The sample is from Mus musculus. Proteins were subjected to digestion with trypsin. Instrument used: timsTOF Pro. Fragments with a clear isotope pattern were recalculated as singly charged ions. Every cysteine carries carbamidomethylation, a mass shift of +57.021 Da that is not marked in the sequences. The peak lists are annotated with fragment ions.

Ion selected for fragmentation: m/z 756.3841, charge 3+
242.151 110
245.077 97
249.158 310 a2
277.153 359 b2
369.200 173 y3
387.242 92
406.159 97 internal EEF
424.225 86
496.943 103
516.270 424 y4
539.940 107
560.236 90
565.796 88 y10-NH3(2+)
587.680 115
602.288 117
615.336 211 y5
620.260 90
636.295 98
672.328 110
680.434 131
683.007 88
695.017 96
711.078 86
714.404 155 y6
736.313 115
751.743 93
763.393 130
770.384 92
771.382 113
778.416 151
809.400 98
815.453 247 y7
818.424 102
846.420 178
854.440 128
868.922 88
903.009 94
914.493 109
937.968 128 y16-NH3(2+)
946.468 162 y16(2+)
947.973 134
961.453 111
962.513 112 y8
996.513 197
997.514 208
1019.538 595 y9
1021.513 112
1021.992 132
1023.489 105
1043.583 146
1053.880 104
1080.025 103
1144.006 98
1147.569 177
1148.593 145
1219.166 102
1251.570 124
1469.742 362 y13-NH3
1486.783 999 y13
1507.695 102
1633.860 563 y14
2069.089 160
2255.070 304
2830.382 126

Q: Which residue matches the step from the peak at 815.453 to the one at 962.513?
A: The match is phenylalanine (F): gap 147.060, residue mass 147.068.

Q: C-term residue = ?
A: That is arginine (R).

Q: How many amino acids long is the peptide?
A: 19 amino acid residues.

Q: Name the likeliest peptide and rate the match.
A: YLVEEFPLEQGFTVVFHGR (0.98)

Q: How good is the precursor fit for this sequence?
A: With a calculated m/z of 756.3880, the error comes to -5.2 ppm.